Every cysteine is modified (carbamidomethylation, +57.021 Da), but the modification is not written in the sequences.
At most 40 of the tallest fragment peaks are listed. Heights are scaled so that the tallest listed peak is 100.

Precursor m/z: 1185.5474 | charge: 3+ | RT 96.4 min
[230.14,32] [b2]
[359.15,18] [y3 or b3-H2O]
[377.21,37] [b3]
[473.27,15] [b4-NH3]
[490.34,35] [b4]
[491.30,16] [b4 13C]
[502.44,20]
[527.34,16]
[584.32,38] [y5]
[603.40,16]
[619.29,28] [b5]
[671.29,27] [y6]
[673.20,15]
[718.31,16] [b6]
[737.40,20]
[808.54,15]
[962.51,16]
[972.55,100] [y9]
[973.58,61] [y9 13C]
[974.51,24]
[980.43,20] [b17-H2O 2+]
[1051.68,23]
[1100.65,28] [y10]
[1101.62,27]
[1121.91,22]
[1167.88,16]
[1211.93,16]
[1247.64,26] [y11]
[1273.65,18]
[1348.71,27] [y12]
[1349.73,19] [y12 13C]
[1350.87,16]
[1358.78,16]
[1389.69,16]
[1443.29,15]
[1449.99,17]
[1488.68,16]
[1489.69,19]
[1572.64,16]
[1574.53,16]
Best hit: DNFLEVPNLSDSLCEDEEVTFQPGFSPQPSR with an M+1 precursor (confidence 85%)
Protein match: Protein phosphatase 1 regulatory subunit 3A (PPP1R3A, Q16821); Measured neutral mass: 3553.620 Da (M+1 peak); Residues whose order the peaks leave open: D1-N2, P7-V19, P23-F25, P27-R31

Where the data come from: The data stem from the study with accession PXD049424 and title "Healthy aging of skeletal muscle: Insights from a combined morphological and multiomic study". The biological material was derived from Homo sapiens. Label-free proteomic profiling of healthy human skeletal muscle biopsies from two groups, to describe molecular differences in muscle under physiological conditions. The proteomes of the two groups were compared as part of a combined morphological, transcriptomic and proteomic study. The sample: material: skeletal muscle biopsy; clinical group: healthy (no neuromuscular disorder); extract: whole tissue protein lysate, tryptic digest. The protein sample was treated with trypsin for digestion. Spectra were acquired by HCD fragmentation; the instrument was Orbitrap Fusion Lumos. Expect fragment mass errors of up to 0.5 m/z.